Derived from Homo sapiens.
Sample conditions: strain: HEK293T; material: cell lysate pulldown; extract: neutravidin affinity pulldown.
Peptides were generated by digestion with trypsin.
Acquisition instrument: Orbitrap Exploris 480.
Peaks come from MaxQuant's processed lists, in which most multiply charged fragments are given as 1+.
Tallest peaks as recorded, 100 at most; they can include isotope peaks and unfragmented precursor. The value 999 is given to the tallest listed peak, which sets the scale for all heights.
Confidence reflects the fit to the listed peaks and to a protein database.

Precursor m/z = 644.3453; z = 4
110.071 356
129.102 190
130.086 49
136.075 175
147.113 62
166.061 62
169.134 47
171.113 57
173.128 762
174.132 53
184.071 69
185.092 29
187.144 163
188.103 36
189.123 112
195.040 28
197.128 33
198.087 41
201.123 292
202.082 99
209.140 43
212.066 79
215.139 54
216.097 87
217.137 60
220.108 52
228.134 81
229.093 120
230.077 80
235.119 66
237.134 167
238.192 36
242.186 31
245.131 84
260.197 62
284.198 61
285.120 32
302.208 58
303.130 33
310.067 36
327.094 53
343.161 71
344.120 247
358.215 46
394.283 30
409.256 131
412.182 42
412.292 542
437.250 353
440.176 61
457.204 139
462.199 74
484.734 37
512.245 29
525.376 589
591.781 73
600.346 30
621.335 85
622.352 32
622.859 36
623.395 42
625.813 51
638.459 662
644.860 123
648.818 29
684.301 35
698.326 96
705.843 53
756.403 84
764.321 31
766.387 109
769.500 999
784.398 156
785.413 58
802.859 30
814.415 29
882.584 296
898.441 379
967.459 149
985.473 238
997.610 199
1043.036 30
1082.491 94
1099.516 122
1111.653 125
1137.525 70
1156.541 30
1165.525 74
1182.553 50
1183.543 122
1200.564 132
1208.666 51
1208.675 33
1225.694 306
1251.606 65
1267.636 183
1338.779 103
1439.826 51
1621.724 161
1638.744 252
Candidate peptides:
- SIVHPSYNSNTLNNDIM[Oxidation]LIK[Acetyl]LK selected as M+2, fairly high, 85%
- another sequence or form, very low, 15%
Modified residues: oxidation on M17 and acetylation on K20
Elemental formula: C113H186N30O36S
Calculated mass: 2571.3367 Da
Share of listed intensity explained: 50%
Backbone bonds with an ion: 10 of 21
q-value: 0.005
Order not fixed by the main ion series: S1-I2, V3-H4, P5-S6, L12-K20
Peak identities:
ion	m/z
y1	147.113
y2	260.197
b2	201.123
b4	437.250
b6	621.335
b7	784.398
b8	898.441
b9	985.473
b10	1099.516
b11	1200.564
y1-H2O	129.102
y1-NH3	130.086
y2-H2O	242.186
y3-H2O	412.292
y4-H2O	525.376
b7-H2O	766.387
b9-H2O	967.459
b10-NH3	1082.491
b11-H2O	1182.553
b11-NH3	1183.543
b11-H2O++	591.781
b12-NH3++	648.818
b15-H2O	1638.744
a2	173.128
a4	409.256
a7	756.403
internal-SNT-H2O	285.120
internal-SNT	303.130
internal-NDI	343.161
internal-NND	344.120
internal-LNND	457.204
internal-PSYN	462.199
imm H	110.071
imm Y	136.075
a2 13C	174.132